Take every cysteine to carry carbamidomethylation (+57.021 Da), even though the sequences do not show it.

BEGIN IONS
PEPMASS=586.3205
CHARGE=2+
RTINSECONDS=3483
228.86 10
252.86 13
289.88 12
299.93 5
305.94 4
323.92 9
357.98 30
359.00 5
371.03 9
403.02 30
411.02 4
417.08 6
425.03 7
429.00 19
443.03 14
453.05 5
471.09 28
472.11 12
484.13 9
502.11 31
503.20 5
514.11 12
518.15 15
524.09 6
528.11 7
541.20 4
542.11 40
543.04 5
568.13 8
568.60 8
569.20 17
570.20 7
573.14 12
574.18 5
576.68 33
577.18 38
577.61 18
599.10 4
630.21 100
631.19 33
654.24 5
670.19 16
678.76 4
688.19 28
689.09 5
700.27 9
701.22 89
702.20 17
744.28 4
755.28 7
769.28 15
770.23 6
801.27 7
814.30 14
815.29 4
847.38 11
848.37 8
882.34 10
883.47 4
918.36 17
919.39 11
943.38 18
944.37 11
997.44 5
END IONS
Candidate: IDEIAGAVLDR - 0.99
Modified residues: none
Molecular formula: C50H86N14O18
Calculated mass: 1170.6245 Da
Share of listed intensity explained: 67%
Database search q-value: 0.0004
Neutral mass: 1170.626 Da
Residues whose order the peaks leave open: I1-D2
What each peak is: y6 = 630.21; y7 = 701.22; b5 = 542.11; precursor-H2O++ = 577.18; y6 M+1 = 631.19; y4 = 502.11; b3 = 357.98; y3 = 403.02; b4 = 471.09; y9 = 943.38; y7 M+1 = 702.20; b7 = 670.19; b8 = 769.28; a4 = 443.03; y8 = 814.30; y5 = 573.14; y2 = 289.88; a5 = 514.11; y9 M+1 = 944.37; b2 = 228.86; b9 = 882.34; y4-H2O = 484.13; b8 M+1 = 770.23; b5-H2O = 524.09; y4 M+1 = 503.20; y5 M+1 = 574.18; b5 M+1 = 543.04; b4-H2O = 453.05; b10 = 997.44; b3 M+1 = 359.00; y8 M+1 = 815.29; b9 M+1 = 883.47; b6 = 599.10

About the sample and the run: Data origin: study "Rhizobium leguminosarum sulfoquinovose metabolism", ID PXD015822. This one is from Rhizobium cf. leguminosarum. Peptides were produced with trypsin as the protease. MS2 spectra: CID, acquired on LTQ Orbitrap Elite. Low-resolution MS/MS; allow 0.5 m/z on fragment masses.